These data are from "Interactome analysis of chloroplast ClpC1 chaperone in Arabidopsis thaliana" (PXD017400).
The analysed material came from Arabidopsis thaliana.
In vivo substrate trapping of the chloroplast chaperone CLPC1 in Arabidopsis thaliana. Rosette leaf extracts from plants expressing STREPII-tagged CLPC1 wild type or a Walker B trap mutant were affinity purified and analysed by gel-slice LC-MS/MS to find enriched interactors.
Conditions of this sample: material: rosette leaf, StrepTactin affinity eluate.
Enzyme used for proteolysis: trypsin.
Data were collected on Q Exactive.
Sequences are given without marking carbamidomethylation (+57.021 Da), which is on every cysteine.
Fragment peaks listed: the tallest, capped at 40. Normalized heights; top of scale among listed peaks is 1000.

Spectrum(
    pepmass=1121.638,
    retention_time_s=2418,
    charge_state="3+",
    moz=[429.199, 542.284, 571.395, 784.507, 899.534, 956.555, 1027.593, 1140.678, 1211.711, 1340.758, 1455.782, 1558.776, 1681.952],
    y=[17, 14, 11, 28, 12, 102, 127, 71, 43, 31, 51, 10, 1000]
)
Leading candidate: IPSPPGFPIIGNLHQLGELQHQSLWKLSKK (toss-up, 60%)
Matched peaks:
- 1681.952: b16